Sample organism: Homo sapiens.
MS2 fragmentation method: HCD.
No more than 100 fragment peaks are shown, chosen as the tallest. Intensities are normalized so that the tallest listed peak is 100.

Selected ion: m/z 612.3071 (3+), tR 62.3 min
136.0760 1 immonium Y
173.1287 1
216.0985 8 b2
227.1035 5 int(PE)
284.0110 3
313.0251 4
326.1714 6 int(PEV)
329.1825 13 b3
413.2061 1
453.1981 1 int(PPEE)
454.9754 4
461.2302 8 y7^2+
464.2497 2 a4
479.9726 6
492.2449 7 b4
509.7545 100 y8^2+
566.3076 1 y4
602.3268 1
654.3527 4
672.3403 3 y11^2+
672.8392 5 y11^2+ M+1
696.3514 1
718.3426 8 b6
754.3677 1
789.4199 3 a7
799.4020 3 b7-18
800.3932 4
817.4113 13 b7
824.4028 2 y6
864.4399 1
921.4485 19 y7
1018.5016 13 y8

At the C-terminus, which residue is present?
Phenylalanine, symbol F.

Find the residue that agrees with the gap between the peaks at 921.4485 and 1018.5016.
Gap: 97.0531 | Match: proline (P) | Residue mass: 97.0528

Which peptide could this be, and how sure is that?
SQLYPEVPPEEFRPF
Confidence in the match: secure, 99%

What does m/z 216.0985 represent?
The signal at m/z 216.0985 is annotated b2: the first 2 residues (SQ), charge 1+.